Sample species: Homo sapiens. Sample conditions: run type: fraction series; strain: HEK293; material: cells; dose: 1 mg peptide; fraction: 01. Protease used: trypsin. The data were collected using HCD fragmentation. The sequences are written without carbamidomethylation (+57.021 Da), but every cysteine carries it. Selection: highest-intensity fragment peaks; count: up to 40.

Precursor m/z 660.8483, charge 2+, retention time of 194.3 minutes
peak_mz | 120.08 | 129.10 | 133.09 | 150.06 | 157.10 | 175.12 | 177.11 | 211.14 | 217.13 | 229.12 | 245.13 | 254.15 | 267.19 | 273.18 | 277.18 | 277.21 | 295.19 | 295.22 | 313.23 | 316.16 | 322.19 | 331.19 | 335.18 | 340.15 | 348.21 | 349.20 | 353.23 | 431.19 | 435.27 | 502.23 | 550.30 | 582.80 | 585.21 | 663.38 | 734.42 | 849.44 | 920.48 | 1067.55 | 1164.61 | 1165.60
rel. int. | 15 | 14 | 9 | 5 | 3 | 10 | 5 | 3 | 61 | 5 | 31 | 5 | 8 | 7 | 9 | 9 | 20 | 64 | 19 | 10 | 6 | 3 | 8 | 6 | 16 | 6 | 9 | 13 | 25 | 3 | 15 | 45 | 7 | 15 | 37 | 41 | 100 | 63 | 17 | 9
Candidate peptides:
#1 (carb)-IPFADALDLFR [99%]
Calculated mass: 1319.6874 Da
Error: -4.0 ppm
Matched intensity: 71%
Bond coverage: 10 of 10
Observed mass: 1319.682 Da
Ion assignments: 120.08 -> Imm-F, 129.10 -> a1+, 157.10 -> b1+, 175.12 -> y1+, 217.13 -> internal PF-CO, 229.12 -> internal LD, 245.13 -> internal PF, 254.15 -> b2+, 316.16 -> internal PFA, 322.19 -> y2+, 431.19 -> internal PFAD, 435.27 -> y3+, 502.23 -> internal PFADA, 550.30 -> y4+, 582.80 -> y10++, 663.38 -> y5+, 734.42 -> y6+, 849.44 -> y7+, 920.48 -> y8+, 1067.55 -> y9+, 1164.61 -> y10+